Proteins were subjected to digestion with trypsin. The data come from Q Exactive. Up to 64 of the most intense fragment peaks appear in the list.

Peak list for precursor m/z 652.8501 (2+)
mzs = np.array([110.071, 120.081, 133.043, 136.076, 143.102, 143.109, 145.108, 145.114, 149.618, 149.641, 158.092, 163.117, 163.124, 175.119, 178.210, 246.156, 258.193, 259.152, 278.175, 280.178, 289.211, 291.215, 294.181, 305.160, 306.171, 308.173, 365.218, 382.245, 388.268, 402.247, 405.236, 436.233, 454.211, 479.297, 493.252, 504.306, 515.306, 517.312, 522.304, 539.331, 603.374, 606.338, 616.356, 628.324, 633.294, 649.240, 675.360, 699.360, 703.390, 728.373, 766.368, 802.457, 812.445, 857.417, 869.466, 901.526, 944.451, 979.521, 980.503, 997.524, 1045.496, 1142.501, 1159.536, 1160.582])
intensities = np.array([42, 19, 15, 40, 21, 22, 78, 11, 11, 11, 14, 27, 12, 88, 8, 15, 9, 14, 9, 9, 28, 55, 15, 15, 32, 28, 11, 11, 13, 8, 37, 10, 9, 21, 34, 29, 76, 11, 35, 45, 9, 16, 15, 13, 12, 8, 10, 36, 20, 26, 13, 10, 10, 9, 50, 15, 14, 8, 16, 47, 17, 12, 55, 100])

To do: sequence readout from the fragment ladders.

Neutral mass 1303.686 Da (precursor m/z 652.8501, 2+).

y series | from C-terminus | start H2O + H+ (19.018):
y1 175.119: +156.101 = R
y2 246.156: +71.037 = A
y? 539.331: +293.175 = a gap (could be H + R, in either order)
y? 699.360: +160.029 = C(+57.02)
y? 812.445: +113.085 = L/I
y? 869.466: +57.021 = G
y? 997.524: +128.058 = Q
From the end of the y ladder to the whole peptide (MH+): 307.17 = Y with the terminal +144.10

b ions in order from the N-terminus, measured from a proton (1.007):
b1 308.173: +307.166 = Y with the terminal +144.10
b2 436.233: +128.060 = Q
b3 493.252: +57.019 = G
b4 606.338: +113.086 = L/I
b5 766.368: +160.030 = C(+57.02)

Reading, N- to C-terminus: (+144.10)-YQGLC(+57.02)<gap 293.175>AR (unresolved stretches are given as masses). Any L could be I.

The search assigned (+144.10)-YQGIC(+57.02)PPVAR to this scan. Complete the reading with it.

293.175 = PPV (calculated 293.174)
Whole peptide: calculated 1303.683 Da, measured 1303.686.

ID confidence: secure
Peak labels:
ion	m/z
immonium C(cam)	133.04
immonium Y	136.08
cleaved tag	145.11
y1-17	158.09
y1	175.12
y2	246.16
a1	280.18
internal-PPV	294.18
b1	308.17
internal-PPVA	365.22
b2	436.23
internal-C(+57.02)PPV	454.21
b3	493.25
y5-17	522.30
y5	539.33
b4	606.34
y6	699.36
b5	766.37
y7	812.45
y8	869.47
y9-17	980.50
y9	997.52